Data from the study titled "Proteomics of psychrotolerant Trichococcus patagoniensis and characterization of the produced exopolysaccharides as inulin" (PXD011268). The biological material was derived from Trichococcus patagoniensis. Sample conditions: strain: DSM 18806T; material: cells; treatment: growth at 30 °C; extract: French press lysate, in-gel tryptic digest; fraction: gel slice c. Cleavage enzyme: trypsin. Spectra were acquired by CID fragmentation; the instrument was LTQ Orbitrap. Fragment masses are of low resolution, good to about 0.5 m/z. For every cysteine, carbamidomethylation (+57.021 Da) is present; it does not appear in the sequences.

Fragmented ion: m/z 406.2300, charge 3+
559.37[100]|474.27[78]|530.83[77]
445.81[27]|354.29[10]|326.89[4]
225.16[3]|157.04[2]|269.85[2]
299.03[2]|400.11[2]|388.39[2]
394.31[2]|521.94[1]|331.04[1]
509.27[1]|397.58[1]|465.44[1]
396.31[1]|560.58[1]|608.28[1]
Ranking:
* VGIGPGKVCTTK [high, 99%]
Modifications: only the fixed ones
Calculated monoisotopic mass: 1215.6645 Da
Precursor error: +3.0 ppm
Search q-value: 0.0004
Organism: Trichococcus patagoniensis
Precursor neutral mass: 1215.668 Da
Residues whose order the peaks leave open: P5-K12
Peak assignments:
- 445.81: y8++
- 474.27: y9++
- 530.83: y10++
- 354.29: y10+++
- 559.37: y11++
- 157.04: b2
- 299.03: a4